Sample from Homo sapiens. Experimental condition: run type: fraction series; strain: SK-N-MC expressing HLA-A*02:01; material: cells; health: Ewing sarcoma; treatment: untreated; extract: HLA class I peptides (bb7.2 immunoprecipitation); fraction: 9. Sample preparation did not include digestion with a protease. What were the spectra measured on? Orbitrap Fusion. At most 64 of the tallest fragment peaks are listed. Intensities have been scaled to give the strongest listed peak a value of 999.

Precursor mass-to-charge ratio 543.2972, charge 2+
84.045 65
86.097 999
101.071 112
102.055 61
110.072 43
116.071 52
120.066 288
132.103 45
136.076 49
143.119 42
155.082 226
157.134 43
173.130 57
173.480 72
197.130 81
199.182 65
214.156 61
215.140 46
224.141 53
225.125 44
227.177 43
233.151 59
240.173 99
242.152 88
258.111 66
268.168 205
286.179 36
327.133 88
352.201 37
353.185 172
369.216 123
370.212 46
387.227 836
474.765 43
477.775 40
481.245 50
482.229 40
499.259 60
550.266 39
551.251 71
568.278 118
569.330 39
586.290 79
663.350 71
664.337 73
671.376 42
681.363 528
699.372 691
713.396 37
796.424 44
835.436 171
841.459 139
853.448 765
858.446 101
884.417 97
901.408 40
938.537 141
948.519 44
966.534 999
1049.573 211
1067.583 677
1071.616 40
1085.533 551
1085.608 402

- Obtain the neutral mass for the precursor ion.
  The m/z less the proton mass (1.00728), all multiplied by 2, is 1084.580 Da.

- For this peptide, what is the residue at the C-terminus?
  Threonine, T.

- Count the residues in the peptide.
  Its length is 10 residues.

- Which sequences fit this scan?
  QLQESLPGLT
Probability correct: 0.99

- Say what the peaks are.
  84.045  immonium E-H2O
86.097  immonium L/I
101.071  a1
102.055  y1-H2O
120.066  y1
155.082  int(PG)
214.156  a2
215.140  y2-H2O
224.141  b2-H2O
225.125  b2-NH3
233.151  y2
242.152  b2
258.111  int(QE)
268.168  int(LPG)
352.201  b3-H2O
353.185  b3-NH3
369.216  y4-H2O
370.212  b3
387.227  y4
481.245  b4-H2O
482.229  b4-NH3
499.259  b4
568.278  b5-H2O
569.330  y6-H2O
586.290  b5
671.376  a6
681.363  b6-H2O
699.372  b6
796.424  b7
835.436  b8-H2O
853.448  b8
938.537  a9
948.519  b9-H2O
966.534  b9

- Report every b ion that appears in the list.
  b2, b3, b4, b5, b6, b7, b8 and b9.